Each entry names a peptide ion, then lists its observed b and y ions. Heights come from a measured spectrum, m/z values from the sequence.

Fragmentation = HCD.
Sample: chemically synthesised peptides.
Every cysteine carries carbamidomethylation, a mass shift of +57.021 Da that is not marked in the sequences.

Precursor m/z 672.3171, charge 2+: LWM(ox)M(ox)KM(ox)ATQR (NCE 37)
175.119	55	y1
300.171	100	b2
303.178	23	y2
375.700	8	y6(2+)
404.225	30	y3
447.206	24	b3
449.218	13	y7(2+)
475.262	71	y4
522.735	15	y8(2+)
594.241	4	b4
615.775	13	y9(2+)
622.298	57	y5
750.393	53	y6
897.428	21	y7
1044.464	11	y8

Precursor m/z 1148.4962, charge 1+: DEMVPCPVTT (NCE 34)
120.066	1	y1
221.113	23	y2
245.077	63	b2
320.182	2	y3
376.117	38	b3
417.234	100	y4
475.186	6	b4
572.238	2	b5
577.265	14	y5
674.318	39	y6
732.269	1	b6
773.386	3	y7
829.322	1	b7
928.390	1	b8

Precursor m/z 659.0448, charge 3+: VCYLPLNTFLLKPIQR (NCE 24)
175.119	1	y1
260.106	32	b2
423.170	20	b3
507.827	1	y8(2+)
513.314	5	y4
536.254	6	b4
558.350	1	y9(2+)
615.372	2	y10(2+)
641.409	2	y5
671.914	2	y11(2+)
720.440	100	y12(2+)
754.493	2	y6
776.982	32	y13(2+)
858.514	94	y14(2+)
867.577	1	y7
938.529	8	y15(2+)
1014.646	1	y8
1229.736	1	y10
1439.873	1	y12

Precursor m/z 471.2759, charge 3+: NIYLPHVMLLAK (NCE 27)
147.113	5	y1
218.150	4	y2
228.134	8	b2
331.234	2	y3
337.717	1	y6(2+)
391.198	1	b3
406.247	17	y7(2+)
444.318	2	y4
454.773	100	y8(2+)
511.315	14	y9(2+)
575.359	8	y5
592.847	23	y10(2+)
597.839	2	b10(2+)
649.389	2	y11(2+)
674.427	10	y6
811.486	4	y7
908.539	22	y8
1194.670	1	b10

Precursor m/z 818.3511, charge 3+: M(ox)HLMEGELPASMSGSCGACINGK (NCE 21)
147.113	5	y1
204.134	19	y2
318.177	40	y3
431.261	12	y4
440.194	7	y8(2+)
483.710	7	y9(2+)
512.221	9	y10(2+)
527.738	5	b9(2+)
555.737	21	y11(2+)
563.257	11	b10(2+)
591.292	21	y5
606.773	25	b11(2+)
621.257	10	y12(2+)
662.329	8	y6
664.773	10	y13(2+)
672.293	13	b12(2+)
715.809	36	b13(2+)
719.350	41	y7
744.320	14	b14(2+)
748.818	88	y15(2+)
787.836	16	b15(2+)
844.333	18	b7
867.851	9	b16(2+)
879.381	27	y8
896.362	9	b17(2+)
931.881	19	b18(2+)
957.417	100	b8
966.413	31	y9
1011.896	12	b19(2+)
1023.435	63	y10
1068.438	14	b20(2+)
1110.467	56	y11
1125.459	38	b21(2+)
1153.970	9	b22(2+)
1212.539	13	b11
1241.507	15	y12
1328.539	9	y13
1343.579	11	b12
1430.611	7	b13
1496.629	6	y15

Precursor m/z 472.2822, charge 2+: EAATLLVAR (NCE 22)
175.119	5	y1
201.087	16	b2
246.156	31	y2
272.124	6	b3
286.200	3	y5(2+)
336.724	9	y6(2+)
345.224	53	y3
372.242	4	y7(2+)
373.172	4	b4
407.761	1	y8(2+)
458.309	100	y4
486.256	3	b5
571.393	56	y5
599.340	1	b6
672.440	30	y6
698.408	1	b7
743.477	32	y7
814.515	2	y8

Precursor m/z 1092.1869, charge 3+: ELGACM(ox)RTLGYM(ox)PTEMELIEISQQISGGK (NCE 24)
147.113	5	y1
204.134	7	y2
243.134	5	b2
261.156	30	y3
348.188	44	y4
461.272	28	y5
589.330	18	y6
634.792	6	b11(2+)
708.309	11	b12(2+)
717.389	24	y7
804.421	100	y8
807.360	7	b14(2+)
871.881	14	b15(2+)
917.505	53	y9
930.475	17	y17(2+)
937.401	19	b16(2+)
1001.922	42	b17(2+)
1003.992	8	y18(2+)
1046.548	97	y10
1048.491	16	b9
1058.464	37	b18(2+)
1105.513	8	b10
1114.035	7	y20(2+)
1115.007	19	b19(2+)
1159.632	60	y11
1179.528	24	b20(2+)
1268.576	23	b11
1272.716	24	y12
1401.758	14	y13
1415.612	35	b12
1507.703	7	b26(2+)
1516.713	7	y27(2+)
1532.799	14	y14
1859.942	9	y17

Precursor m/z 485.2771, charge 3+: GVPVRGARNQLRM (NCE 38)
150.058	28	y1
157.097	59	b2
254.150	7	b3
306.159	16	y2
319.193	12	b7(2+)
397.243	27	b8(2+)
409.227	5	y6(2+)
419.243	37	y3
454.265	14	b9(2+)
473.256	52	y8(2+)
509.319	11	b5
518.294	36	b10(2+)
547.302	23	y4
566.341	67	b6
574.836	57	b11(2+)
600.841	8	y10(2+)
649.367	100	y11(2+)
661.345	30	y5

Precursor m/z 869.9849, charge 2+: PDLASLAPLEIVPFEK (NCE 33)
147.113	3	y1
213.087	48	b2
276.155	8	y2
326.171	48	b3
397.208	24	b4
423.224	5	y3
484.240	13	b5
520.277	100	y4
536.308	3	y9(2+)
597.324	8	b6
619.345	14	y5
668.361	10	b7
707.403	1	y13(2+)
732.429	4	y6
861.472	4	y7
878.498	1	b9
974.556	1	y8
1007.541	2	b10
1071.609	40	y9
1120.625	1	b11
1142.646	18	y10
1219.693	1	b12
1255.730	5	y11
1342.762	8	y12
1413.799	4	y13
1526.883	1	y14

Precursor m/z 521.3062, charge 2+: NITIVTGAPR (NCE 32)
175.119	7	y1
228.134	28	b2
272.172	5	y2
329.182	11	b3
343.209	2	y3
400.230	14	y4
442.266	2	b4
501.278	32	y5
541.334	1	b5
600.346	56	y6
713.430	30	y7
770.441	2	b8
814.478	100	y8

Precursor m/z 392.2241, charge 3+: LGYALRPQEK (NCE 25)
147.113	4	y1
171.113	5	b2
276.155	2	y2
329.188	1	y5(2+)
334.176	1	b3
385.730	4	y6(2+)
386.229	2	b7(2+)
405.213	1	b4
421.248	14	y7(2+)
450.259	1	b8(2+)
501.267	4	y4
502.780	28	y8(2+)
514.780	1	b9(2+)
531.291	100	y9(2+)
657.368	3	y5
770.452	4	y6
771.451	2	b7
841.489	7	y7

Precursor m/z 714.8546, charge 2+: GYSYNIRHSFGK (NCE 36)
147.113	54	y1
204.134	100	y2
221.092	87	b2
308.124	45	b3
351.203	56	y3
438.235	44	y4
479.764	8	y8(2+)
496.241	6	b8(2+)
539.757	8	b9(2+)
561.296	9	y9(2+)
575.294	34	y5
604.812	43	y10(2+)
731.395	53	y6
844.479	44	y7
854.416	46	b7
958.522	97	y8
991.474	24	b8
1078.506	20	b9
1121.585	55	y9
1208.617	74	y10